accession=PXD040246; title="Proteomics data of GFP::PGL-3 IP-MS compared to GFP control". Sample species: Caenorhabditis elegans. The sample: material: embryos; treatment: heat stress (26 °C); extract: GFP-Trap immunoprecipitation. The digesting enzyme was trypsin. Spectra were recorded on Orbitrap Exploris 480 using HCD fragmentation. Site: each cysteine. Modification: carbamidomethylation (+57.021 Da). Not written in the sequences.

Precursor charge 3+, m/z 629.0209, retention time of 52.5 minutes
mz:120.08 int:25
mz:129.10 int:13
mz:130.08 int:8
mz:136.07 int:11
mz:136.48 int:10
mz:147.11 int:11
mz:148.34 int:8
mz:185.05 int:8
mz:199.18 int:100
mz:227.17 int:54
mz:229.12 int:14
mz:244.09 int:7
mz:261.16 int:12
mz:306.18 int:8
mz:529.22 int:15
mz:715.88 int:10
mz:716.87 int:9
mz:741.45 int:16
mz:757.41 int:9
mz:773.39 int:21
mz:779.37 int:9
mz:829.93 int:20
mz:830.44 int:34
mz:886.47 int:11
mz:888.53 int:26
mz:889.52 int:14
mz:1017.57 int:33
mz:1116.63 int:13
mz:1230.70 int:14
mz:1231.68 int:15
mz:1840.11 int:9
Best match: ILLDAENVEFIPIRDK
Posterior probability: 99%
PTMs: none
Molecular formula: C86H141N21O26
Calculated monoisotopic mass: 1884.0357 Da
Error: +2.8 ppm
Share of listed intensity explained: 78%
From protein: ANK_REP_REGION domain-containing protein (CELE_F22G12.4, O45398)
Taxon: Caenorhabditis elegans
Neutral mass: 1884.041 Da
Residues the ladder does not order: A5-E6, I11-D15
Ions assigned:
mz,ion
120.08,F immonium
129.10,y1-H2O
130.08,y1-NH3
147.11,y1
199.18,a2
227.17,b2
229.12,LD internal
261.16,FI internal
306.18,y5-NH3(2+)
715.88,y12(2+)
741.45,y6
773.39,y13(2+)
829.93,y14(2+)
830.44,y14(2+) 13C
886.47,y15(2+)
888.53,y7
1017.57,y8
1116.63,y9
1230.70,y10